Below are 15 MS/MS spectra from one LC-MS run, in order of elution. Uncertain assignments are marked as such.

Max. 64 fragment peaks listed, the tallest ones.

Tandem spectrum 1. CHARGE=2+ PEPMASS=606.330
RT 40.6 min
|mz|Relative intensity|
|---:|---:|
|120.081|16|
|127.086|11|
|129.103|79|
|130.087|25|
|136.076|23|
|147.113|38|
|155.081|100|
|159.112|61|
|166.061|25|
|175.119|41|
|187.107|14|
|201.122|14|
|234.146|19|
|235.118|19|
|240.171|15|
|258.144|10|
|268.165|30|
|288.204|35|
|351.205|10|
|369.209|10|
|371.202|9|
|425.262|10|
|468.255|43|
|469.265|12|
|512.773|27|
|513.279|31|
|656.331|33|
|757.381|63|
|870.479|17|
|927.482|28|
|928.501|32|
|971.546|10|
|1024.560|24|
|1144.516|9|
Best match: SVPGITSTPHSK picked at isotope +1 (99%)
Matched peaks: 147.11 y1, 234.15 y2, 371.20 y3, 468.26 y4, 656.33 y6, 757.38 y7, 870.48 y8, 927.48 y9, 1024.56 y10, 512.77 y10++, 187.11 b2, 129.10 y1-H2O, 130.09 y1-NH3, 159.11 a2, 127.09 int(PG-CO), 155.08 int(PG), 235.12 int(PH), 268.17 int(PGI), 369.21 int(PGIT), 513.28 y10++ isotope

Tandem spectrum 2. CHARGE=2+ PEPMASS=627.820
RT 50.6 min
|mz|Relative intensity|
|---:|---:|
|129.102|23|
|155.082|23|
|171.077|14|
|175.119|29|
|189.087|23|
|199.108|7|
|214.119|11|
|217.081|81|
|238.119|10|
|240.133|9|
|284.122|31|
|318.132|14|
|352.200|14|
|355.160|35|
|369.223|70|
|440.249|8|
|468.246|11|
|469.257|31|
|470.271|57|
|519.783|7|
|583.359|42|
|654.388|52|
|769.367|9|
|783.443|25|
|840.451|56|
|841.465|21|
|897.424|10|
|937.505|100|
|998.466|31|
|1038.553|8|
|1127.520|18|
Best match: TDTPGEAITPPR (99%)
Matched peaks: 175.12 y1, 369.22 y3, 470.27 y4, 583.36 y5, 654.39 y6, 783.44 y7, 840.45 y8, 937.51 y9, 469.26 y9++, 1038.55 y10, 519.78 y10++, 217.08 b2, 318.13 b3, 352.20 y3-NH3, 189.09 a2, 155.08 int(PG), 199.11 int(TP), 284.12 int(PGE), 355.16 int(PGEA), 468.25 int(PGEAI)

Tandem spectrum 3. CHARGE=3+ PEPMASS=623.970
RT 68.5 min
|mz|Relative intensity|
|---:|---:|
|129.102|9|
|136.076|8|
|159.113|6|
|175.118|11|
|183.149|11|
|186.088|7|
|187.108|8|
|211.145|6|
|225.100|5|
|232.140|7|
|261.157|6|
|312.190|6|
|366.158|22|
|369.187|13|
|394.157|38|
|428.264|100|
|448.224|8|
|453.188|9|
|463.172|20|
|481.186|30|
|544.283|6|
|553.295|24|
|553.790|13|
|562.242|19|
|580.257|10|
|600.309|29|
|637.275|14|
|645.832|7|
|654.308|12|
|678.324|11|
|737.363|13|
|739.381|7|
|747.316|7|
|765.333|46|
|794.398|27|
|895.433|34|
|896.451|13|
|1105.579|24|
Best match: C[+39.9949]LHSVGQPLTGHGDPVGR (70%)
Matched peaks: 175.12 y1, 232.14 y2, 428.26 y4, 600.31 y6, 737.36 y7, 369.19 y7++, 794.40 y8, 895.43 y9, 448.22 y9++, 1105.58 y11, 553.30 y11++, 645.83 y13++, 394.16 b3, 481.19 b4, 580.26 b5, 637.28 b6, 765.33 b7, 544.28 y11-H2O++, 463.17 b4-H2O, 562.24 b5-H2O, 747.32 b7-H2O, 366.16 a3, 453.19 a4, 159.11 int(SV-CO), 183.15 int(PL-CO), 186.09 int(GQ), 187.11 int(SV), 211.15 int(PL), 225.10 int(HS), 312.19 int(PLT)

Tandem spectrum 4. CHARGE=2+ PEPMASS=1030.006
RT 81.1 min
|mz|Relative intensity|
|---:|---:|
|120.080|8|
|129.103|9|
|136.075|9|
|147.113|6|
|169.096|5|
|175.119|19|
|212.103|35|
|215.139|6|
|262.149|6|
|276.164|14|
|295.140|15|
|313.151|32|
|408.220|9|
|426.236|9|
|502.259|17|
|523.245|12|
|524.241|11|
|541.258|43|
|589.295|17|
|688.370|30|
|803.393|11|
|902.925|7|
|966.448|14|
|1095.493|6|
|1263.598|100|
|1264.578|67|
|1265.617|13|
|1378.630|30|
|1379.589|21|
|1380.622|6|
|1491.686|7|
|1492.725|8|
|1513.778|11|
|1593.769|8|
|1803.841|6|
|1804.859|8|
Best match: AALPNTLDPAEYDVSPETR (99%)
Matched peaks: 175.12 y1, 276.16 y2, 502.26 y4, 589.30 y5, 688.37 y6, 803.39 y7, 966.45 y8, 1095.49 y9, 1263.60 y11, 1378.63 y12, 1491.69 y13, 1803.84 y16, 169.10 int(PA), 212.10 int(PN), 215.14 int(TL), 295.14 int(PNT-H2O), 313.15 int(PNT), 426.24 int(LPNT), 541.26 int(PNTLD), 136.08 immonium Y, 1804.86 y16 isotope

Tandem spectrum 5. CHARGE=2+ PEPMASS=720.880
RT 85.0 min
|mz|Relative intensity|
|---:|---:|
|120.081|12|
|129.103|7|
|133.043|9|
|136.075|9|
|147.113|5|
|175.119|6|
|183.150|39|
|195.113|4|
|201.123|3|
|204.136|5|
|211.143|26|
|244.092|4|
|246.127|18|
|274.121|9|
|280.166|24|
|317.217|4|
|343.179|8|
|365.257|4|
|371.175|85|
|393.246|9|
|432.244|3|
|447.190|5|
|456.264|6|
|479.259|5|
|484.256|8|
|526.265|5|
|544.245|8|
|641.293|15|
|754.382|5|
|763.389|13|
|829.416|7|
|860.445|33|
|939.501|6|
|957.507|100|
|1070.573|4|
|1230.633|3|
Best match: PIC[+57.0215]IPPPYADLGK (99%)
Matched peaks: 147.11 y1, 204.14 y2, 317.22 y3, 432.24 y4, 763.39 y7, 860.45 y8, 957.51 y9, 479.26 y9++, 1070.57 y10, 1230.63 y11, 211.14 b2, 371.18 b3, 484.26 b4, 129.10 y1-H2O, 939.50 y9-H2O, 183.15 a2, 343.18 a3, 456.26 a4, 195.11 int(PP), 246.13 int(IC[+57.0215]-CO), 274.12 int(IC[+57.0215]), 526.27 int(PPPYA), 641.29 int(PPPYAD), 133.04 immonium C(cam), 136.08 immonium Y

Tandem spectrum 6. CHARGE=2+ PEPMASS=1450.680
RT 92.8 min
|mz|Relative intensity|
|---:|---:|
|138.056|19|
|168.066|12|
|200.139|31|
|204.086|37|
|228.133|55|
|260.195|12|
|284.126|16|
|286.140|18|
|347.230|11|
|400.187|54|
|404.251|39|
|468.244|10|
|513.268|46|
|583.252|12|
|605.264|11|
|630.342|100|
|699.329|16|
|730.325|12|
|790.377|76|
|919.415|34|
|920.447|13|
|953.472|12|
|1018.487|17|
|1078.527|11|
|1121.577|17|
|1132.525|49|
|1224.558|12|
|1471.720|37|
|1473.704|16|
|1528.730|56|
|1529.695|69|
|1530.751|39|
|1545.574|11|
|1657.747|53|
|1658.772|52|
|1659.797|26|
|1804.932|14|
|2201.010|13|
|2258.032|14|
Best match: GDINIEGPSMN[+0.9840]IEGPELNVEC[+57.0215]PEGSLK picked at isotope +1 (55%); or GDINIEGPSMNIEGPELNVEC[+57.0215]PEGSLK picked at isotope +2 (35%)
Matched peaks under the best match: 260.20 y2, 347.23 y3, 404.25 y4, 630.34 y6, 790.38 y7, 919.42 y8, 1018.49 y9, 1132.53 y10, 1471.72 y13, 1528.73 y14, 2201.01 y20, 2258.03 y21, 286.14 b3, 400.19 b4, 513.27 b5, 699.33 b7, 1224.56 b12-H2O, 200.14 int(IN-CO), 228.13 int(IN), 284.13 int(EGP)

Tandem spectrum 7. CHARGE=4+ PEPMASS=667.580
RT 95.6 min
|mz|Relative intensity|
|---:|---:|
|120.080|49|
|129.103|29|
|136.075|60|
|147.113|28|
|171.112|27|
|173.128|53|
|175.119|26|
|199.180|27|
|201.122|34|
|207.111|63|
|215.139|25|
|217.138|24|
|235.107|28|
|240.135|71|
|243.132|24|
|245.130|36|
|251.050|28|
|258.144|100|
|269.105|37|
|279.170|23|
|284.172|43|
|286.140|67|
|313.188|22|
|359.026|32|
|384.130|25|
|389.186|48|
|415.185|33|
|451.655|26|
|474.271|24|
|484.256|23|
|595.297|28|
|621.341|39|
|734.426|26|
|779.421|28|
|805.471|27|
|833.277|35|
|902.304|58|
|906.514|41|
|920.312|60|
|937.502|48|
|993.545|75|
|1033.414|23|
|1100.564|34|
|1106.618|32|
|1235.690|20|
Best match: MHDYDGNSLLDGLELSTAITHVHK picked at isotope +1 (99%)
Matched peaks: 147.11 y1, 284.17 y2, 621.34 y5, 734.43 y6, 805.47 y7, 906.51 y8, 993.55 y9, 1106.62 y10, 1235.69 y11, 269.11 b2, 384.13 b3, 833.28 b7, 920.31 b8, 1033.41 b9, 129.10 y1-H2O, 902.30 b8-H2O, 451.66 b8-H2O++, 286.14 int(LDG), 136.08 immonium Y

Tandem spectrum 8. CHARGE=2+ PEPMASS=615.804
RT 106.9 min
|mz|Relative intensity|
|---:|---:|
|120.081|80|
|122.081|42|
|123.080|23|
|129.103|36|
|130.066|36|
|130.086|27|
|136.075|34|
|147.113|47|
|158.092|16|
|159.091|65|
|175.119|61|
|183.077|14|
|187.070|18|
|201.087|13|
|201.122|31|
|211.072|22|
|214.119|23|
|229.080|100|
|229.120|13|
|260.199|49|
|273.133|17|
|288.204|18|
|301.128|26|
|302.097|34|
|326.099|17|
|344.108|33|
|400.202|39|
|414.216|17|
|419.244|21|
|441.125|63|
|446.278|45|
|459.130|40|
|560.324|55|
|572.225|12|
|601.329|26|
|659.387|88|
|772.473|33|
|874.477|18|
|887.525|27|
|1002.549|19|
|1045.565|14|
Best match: [+27.9949]-EADDIVNWLK (65%)
Matched peaks: 147.11 y1, 260.20 y2, 446.28 y3, 560.32 y4, 659.39 y5, 772.47 y6, 229.08 b2, 344.11 b3, 459.13 b4, 572.23 b5, 129.10 y1-H2O, 130.09 y1-NH3, 211.07 b2-H2O, 326.10 b3-H2O, 441.13 b4-H2O, 201.09 a2, 187.07 int(AD), 201.12 int(DI-CO), 214.12 int(VN), 229.12 int(DI), 273.13 int(NW-CO), 301.13 int(NW), 302.10 int(ADD), 414.22 int(NWL), 159.09 immonium W

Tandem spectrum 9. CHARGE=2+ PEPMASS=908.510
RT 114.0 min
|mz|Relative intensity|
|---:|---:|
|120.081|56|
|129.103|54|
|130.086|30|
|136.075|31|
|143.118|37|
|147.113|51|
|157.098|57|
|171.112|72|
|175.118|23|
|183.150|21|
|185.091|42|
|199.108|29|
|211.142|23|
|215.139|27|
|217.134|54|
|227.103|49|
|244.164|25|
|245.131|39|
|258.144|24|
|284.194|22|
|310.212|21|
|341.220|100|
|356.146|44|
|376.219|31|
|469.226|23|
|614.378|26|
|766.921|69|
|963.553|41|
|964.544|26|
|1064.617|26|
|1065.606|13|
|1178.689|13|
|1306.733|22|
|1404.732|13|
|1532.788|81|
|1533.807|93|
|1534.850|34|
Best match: GLLPEELTPLILETQK + a sodium ion in place of a proton (+21.982 Da) (site open) (40%)
Matched peaks: 147.11 y1, 376.22 y3, 963.55 y8, 1064.62 y9, 1306.73 y11, 1532.79 y13, 766.92 y13++, 171.11 b2, 284.19 b3, 129.10 y1-H2O, 130.09 y1-NH3, 258.14 y2-NH3, 143.12 a2, 356.15 int(PEE)

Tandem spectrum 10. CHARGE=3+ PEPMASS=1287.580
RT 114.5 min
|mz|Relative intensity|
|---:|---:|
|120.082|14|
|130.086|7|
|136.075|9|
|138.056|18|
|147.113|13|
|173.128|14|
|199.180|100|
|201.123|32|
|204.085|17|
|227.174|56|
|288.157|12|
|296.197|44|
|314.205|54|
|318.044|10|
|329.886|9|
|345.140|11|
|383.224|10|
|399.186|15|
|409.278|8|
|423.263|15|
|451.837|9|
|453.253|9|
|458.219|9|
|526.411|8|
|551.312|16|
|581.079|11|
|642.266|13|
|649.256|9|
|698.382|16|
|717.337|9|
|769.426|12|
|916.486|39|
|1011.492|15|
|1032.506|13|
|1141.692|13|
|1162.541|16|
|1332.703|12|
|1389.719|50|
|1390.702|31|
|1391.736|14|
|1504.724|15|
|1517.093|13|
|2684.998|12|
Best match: LISLSEQNLVDC[+57.0215]SHDQGNQGC[+57.0215]N[+0.9840]GGLMDFAFQYIK picked at isotope +1 (75%)
Matched peaks: 147.11 y1, 423.26 y3, 551.31 y4, 698.38 y5, 769.43 y6, 916.49 y7, 1162.54 y9, 1504.72 y13, 227.17 b2, 314.21 b3, 130.09 y1-NH3, 296.20 b3-H2O, 409.28 b4-H2O, 199.18 a2, 173.13 int(IS-CO), 201.12 int(IS), 345.14 int(SEQ), 458.22 int(LSEQ), 120.08 immonium F, 136.08 immonium Y

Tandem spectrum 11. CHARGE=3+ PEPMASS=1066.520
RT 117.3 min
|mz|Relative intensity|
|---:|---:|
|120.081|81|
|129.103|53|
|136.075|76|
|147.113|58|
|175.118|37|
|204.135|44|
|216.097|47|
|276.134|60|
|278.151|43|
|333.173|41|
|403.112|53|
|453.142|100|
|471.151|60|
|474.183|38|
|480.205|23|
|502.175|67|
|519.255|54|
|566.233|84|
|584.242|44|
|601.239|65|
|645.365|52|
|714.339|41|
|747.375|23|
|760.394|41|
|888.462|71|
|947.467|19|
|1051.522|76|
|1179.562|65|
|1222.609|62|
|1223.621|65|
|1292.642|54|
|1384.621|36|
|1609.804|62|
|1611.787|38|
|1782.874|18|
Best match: DGDDVVILGVFQGVGDPGYLQYQDAANTLR picked at isotope +2 (65%); or DGDDVVILGVFQ[+0.9840]GVGDPGYLQYQDAANTLR picked at isotope +1 (25%)
Matched peaks under the best match: 175.12 y1, 645.37 y6, 760.39 y7, 888.46 y8, 1051.52 y9, 1179.56 y10, 1292.64 y11, 1609.80 y14, 403.11 b4, 502.18 b5, 601.24 b6, 714.34 b7, 474.18 a5, 216.10 int(NT), 276.13 int(FQ), 120.08 immonium F, 136.08 immonium Y

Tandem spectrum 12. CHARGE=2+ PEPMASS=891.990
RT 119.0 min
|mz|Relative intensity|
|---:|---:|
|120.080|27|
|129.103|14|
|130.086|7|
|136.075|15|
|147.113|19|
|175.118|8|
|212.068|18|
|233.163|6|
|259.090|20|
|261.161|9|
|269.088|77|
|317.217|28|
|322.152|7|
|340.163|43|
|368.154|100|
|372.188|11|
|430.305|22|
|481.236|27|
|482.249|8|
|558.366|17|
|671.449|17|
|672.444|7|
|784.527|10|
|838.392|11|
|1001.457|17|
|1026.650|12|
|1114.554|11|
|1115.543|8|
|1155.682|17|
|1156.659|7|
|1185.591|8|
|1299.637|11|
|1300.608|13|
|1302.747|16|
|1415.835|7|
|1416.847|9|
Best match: N[-17.0265]NGVLFENQLLQIGLK (35%); or NN[-17.0265]GVLFENQLLQIGLK (35%)
Matched peaks under the best match: 147.11 y1, 317.22 y3, 430.31 y4, 558.37 y5, 671.45 y6, 784.53 y7, 1026.65 y9, 1155.68 y10, 1302.75 y11, 1415.84 y12, 212.07 b2, 269.09 b3, 368.15 b4, 481.24 b5, 129.10 y1-H2O, 130.09 y1-NH3, 340.16 a4, 261.16 int(LF), 120.08 immonium F, 1416.85 y12 isotope

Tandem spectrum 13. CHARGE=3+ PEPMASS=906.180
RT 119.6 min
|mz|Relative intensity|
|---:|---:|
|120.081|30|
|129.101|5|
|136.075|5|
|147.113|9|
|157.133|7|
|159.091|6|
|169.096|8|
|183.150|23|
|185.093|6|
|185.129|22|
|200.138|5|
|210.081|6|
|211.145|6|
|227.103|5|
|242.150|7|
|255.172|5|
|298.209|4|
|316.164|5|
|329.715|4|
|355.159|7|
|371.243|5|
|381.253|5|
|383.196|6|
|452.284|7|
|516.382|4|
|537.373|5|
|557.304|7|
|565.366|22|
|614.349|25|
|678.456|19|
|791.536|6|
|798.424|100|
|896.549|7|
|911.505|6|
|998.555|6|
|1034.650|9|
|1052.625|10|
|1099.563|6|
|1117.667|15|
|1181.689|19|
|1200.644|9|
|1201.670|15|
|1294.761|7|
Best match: AILGPILLDQPLDGVTTSLPSPEQLK picked at isotope +1 (90%)
Matched peaks: 147.11 y1, 614.35 y5, 798.42 y7, 911.51 y8, 998.56 y9, 1200.64 y11, 185.13 b2, 298.21 b3, 452.28 b5, 565.37 b6, 678.46 b7, 791.54 b8, 129.10 y1-H2O, 157.13 a2, 537.37 a6, 183.15 int(PI-CO), 185.09 int(PS), 211.15 int(PI), 227.10 int(PE), 242.15 int(QL), 355.16 int(PEQ)

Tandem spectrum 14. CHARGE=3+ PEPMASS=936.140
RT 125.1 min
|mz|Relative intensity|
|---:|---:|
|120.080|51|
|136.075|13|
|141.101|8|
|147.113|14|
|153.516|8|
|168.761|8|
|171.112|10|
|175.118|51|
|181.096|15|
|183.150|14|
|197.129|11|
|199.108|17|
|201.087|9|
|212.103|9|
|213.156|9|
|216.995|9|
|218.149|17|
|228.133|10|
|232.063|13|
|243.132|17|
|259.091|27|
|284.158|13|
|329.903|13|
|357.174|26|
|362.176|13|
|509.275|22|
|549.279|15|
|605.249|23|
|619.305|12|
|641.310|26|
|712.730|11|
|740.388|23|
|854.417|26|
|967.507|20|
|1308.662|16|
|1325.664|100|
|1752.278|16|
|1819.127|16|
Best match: NPNAMLVNLEEALAPTYQDVLYQAK picked at isotope +1 (90%)
Matched peaks: 147.11 y1, 218.15 y2, 509.28 y4, 1325.66 y11, 212.10 b2, 641.31 b6, 740.39 b7, 854.42 b8, 967.51 b9, 1308.66 y11-NH3, 136.08 immonium Y

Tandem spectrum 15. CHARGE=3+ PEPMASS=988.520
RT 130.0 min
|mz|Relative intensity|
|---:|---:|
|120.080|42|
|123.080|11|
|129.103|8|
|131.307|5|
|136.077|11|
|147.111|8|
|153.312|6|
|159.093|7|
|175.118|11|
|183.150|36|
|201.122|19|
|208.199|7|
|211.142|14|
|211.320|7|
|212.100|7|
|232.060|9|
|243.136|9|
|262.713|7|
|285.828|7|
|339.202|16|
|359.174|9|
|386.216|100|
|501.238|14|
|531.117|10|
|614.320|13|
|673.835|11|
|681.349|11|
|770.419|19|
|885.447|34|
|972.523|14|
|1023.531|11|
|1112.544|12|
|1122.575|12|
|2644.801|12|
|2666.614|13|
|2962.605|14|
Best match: EVMQVLSHVVLEFPLQQVDGVLDPNR picked at isotope +2 (80%)
Matched peaks: 175.12 y1, 386.22 y3, 501.24 y4, 614.32 y5, 770.42 y7, 885.45 y8, 1023.53 b9, 1122.58 y20-H2O++, 201.12 a2, 243.14 int(LE), 339.20 int(PLQ), 359.17 int(VMQ), 120.08 immonium F

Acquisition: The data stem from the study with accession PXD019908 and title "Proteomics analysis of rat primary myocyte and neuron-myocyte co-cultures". Source species: Rattus norvegicus. Sample conditions: material: neonatal cardiomyocyte and sympathetic neuron co-culture cells; treatment: co-culture with sympathetic stellate neurons. Digestion of the proteins employed trypsin. Spectra from Q Exactive.